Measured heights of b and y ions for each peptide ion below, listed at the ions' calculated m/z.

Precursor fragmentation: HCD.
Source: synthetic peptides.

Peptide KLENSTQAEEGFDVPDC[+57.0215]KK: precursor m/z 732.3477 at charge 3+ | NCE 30
647.32/9999 = y5
861.41/3740 = y7
1065.50/3288 = y9
801.41/3249 = b7
872.45/2885 = b8
1001.49/2386 = b9
147.11/2261 = y1
324.16/2185 = y5++
746.39/2182 = y6
1187.55/1974 = b11
572.30/1780 = b5
435.24/1578 = y3
673.35/1248 = b6
1130.53/1237 = b10
725.33/1139 = b13++
977.43/1098 = y17++
1449.65/1067 = b13
485.27/916 = b4
242.19/638 = b2

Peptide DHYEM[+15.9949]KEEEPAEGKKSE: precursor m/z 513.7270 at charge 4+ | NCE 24
600.60/9999 = y15+++
274.66/7782 = y5++
503.24/6840 = y13+++
604.23/5932 = b9++
253.09/5200 = b2
423.22/4638 = y8++
616.79/2859 = y11++
545.20/2705 = b4
552.26/2656 = y10++
688.28/2408 = b11++
548.30/2311 = y5
752.80/2190 = b12++
677.35/1972 = y6
475.19/1463 = b7++
410.67/1059 = b6++
546.25/934 = y14+++
339.18/909 = y6++
487.74/909 = y9++
416.16/763 = b3
454.22/726 = y12+++
692.23/677 = b5
635.62/638 = b16+++
148.06/578 = y1
539.71/512 = b8++
363.19/455 = y3
820.33/451 = b6
606.61/417 = b15+++
652.76/416 = b10++
411.53/390 = y11+++
748.38/366 = y7
435.51/294 = b10+++
246.14/263 = y4++

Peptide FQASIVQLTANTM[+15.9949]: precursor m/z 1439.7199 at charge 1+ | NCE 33
276.13/9999 = b2
347.17/6264 = b3
267.10/3249 = y2
547.29/3039 = b5
434.20/2785 = b4
646.36/2043 = b6
381.14/1672 = y3
166.05/1413 = y1
553.23/1409 = y5
774.41/1279 = b7
887.50/1220 = b8
666.31/1023 = y6
452.18/956 = y4
988.55/549 = b9

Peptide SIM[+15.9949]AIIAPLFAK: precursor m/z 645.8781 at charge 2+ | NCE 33
759.48/9999 = y7
575.36/9594 = y5
646.39/7304 = y6
419.20/5859 = b4
348.16/5654 = b3
872.56/3894 = y8
943.60/3813 = y9
365.22/2578 = y3
201.12/2394 = b2
1090.63/1129 = y10
218.15/1103 = y2
532.28/1080 = b5
147.11/609 = y1
545.82/509 = y10++
478.30/403 = y4
472.30/298 = y9++
645.36/195 = b6
716.40/70 = b7
813.45/47 = b8
436.78/35 = y8++

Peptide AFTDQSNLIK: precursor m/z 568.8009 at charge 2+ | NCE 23
918.49/9999 = y8
219.11/4992 = b2
459.75/3506 = y8++
817.44/2905 = y7
533.28/1870 = y9++
147.11/1695 = y1
574.36/1393 = y5
702.41/1380 = y6
320.16/1258 = b3
260.20/831 = y2
990.49/477 = b9
487.32/398 = y4
435.19/374 = b4
877.41/360 = b8
563.25/291 = b5
373.28/257 = y3
351.71/113 = y6++
650.28/105 = b6
1065.56/76 = y9
409.22/62 = y7++
764.32/58 = b7

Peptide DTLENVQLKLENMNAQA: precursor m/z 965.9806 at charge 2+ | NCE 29
672.32/9999 = b6
218.11/8544 = y2
857.43/7333 = b15++
913.46/7177 = b8
1283.68/5795 = b11
921.46/5200 = b16++
1018.50/4895 = y9
1154.64/4821 = b10
459.21/4448 = b4
217.08/3286 = b2
800.38/3244 = b7
289.15/3203 = y3
1131.58/2771 = y10
573.25/2644 = b5
801.40/2442 = y14++
1259.64/2295 = y11
330.17/1966 = b3
764.89/1867 = b13++
1397.73/1827 = b12

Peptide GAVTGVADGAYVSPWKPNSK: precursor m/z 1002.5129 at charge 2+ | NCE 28
445.24/9999 = y4
943.50/5912 = y8
1519.75/5790 = y14
856.47/5429 = y7
1333.69/4484 = y12
888.95/4350 = y17++
1205.63/4004 = y10
386.20/3423 = b5
1448.72/3313 = y13
485.27/3225 = b6
838.43/2646 = y16++
1042.57/2563 = y9
1061.53/2143 = b12
671.34/1987 = b8
938.48/1924 = y18++
799.39/1894 = b10
329.18/1859 = b4
573.34/1575 = y5
1148.56/1567 = b13
760.38/1562 = y14++
962.46/1473 = b11
1675.84/1178 = y16
556.31/1168 = b7
809.91/1050 = y15++
228.13/944 = b3
1559.79/833 = b16
1276.67/817 = y11
234.14/684 = y2
1431.69/681 = b15
1618.82/609 = y15
1776.89/485 = y17
728.36/474 = b9